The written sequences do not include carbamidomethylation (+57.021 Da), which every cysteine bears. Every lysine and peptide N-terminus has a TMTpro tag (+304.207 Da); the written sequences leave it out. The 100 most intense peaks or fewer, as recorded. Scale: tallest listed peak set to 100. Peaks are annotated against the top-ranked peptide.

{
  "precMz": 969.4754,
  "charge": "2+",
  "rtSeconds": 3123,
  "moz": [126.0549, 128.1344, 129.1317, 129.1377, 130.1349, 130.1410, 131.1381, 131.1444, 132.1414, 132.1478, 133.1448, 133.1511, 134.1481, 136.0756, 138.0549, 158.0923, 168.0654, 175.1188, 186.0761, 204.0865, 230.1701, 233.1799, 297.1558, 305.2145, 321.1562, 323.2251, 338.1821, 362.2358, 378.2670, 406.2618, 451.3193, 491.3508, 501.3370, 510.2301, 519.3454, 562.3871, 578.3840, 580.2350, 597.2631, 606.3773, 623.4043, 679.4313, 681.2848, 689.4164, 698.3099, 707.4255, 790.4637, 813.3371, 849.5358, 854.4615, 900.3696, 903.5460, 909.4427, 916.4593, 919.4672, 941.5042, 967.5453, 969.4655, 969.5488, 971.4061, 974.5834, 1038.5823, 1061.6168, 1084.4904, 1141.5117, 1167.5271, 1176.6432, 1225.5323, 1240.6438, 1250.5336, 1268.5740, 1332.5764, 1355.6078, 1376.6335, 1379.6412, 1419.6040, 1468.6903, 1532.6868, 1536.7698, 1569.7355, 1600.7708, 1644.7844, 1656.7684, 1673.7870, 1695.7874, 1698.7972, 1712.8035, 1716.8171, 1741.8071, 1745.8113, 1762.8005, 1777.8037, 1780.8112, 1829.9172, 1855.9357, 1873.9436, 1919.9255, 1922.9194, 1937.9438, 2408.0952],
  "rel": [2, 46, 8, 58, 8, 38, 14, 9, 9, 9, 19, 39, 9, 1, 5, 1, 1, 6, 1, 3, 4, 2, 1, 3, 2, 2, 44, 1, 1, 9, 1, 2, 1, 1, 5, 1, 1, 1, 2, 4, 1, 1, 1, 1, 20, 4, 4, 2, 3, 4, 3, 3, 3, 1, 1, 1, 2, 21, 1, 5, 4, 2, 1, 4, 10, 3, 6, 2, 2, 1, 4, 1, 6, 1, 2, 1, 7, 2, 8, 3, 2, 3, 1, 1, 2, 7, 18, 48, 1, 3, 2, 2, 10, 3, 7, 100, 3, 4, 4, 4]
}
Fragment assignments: 128.1344 = reporter ion | 129.1317 = reporter ion | 129.1377 = reporter ion | 130.1349 = reporter ion | 130.1410 = reporter ion | 131.1381 = reporter ion | 131.1444 = reporter ion | 132.1414 = reporter ion | 132.1478 = reporter ion | 133.1448 = reporter ion | 133.1511 = reporter ion | 134.1481 = reporter ion | 136.0756 = Y immonium | 158.0923 = y1-NH3 | 175.1188 = y1 | 305.2145 = whole tag | 321.1562 = y2-NH3 | 338.1821 = y2 | 378.2670 = a1 | 406.2618 = b1 | 491.3508 = a2 | 501.3370 = b2-H2O | 510.2301 = y4 | 519.3454 = b2 | 578.3840 = a3 | 580.2350 = y5-NH3 | 597.2631 = y5 | 606.3773 = b3 | 679.4313 = a4 | 681.2848 = y6-NH3 | 689.4164 = b4-H2O | 698.3099 = y6 | 707.4255 = b4 | 790.4637 = b5-CH4SO | 813.3371 = y7 | 854.4615 = b5 | 900.3696 = y8 | 903.5460 = b6-CH4SO | 967.5453 = b6 | 971.4061 = y9 | 974.5834 = b7-CH4SO | 1038.5823 = b7 | 1061.6168 = b8-CH4SO | 1084.4904 = y10 | 1167.5271 = y11-CH4SO | 1176.6432 = b9-CH4SO | 1240.6438 = b9 | 1268.5740 = y12-CH4SO | 1332.5764 = y12 | 1355.6078 = y13-CH4SO | 1419.6040 = y13 | 1468.6903 = y14-CH4SO | 1532.6868 = y14 | 1536.7698 = b13-CH4SO | 1600.7708 = b13 | 1745.8113 = b14-H2O | 1937.9438 = parent
Candidate: TLSTM[Oxidation]IASDTSGDYR
Match confidence: 0.99
PTMs: oxidation on M5 | Chemical formula: C74[13C]7H133N19[15N]2O31S | Theoretical neutral mass: 1936.9373 Da | Precursor mass error: -0.5 ppm | Explained intensity: 61% | Backbone bonds with an ion: 13 of 14 | Protein match: Annexin (Anxa7, F7F6D1) | Position in protein: 474-488 | Protein's organism: Rattus norvegicus

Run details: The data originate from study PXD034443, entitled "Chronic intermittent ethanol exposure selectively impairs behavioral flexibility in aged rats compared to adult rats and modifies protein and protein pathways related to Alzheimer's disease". Organism: Rattus norvegicus. Recorded for this sample: material: hippocampus; time: aged (70 weeks old at start); tmt mix: ethanol gavage and water gavage rats; fraction: 20. The peptides result from digestion with trypsin. Instrument | Q Exactive HF.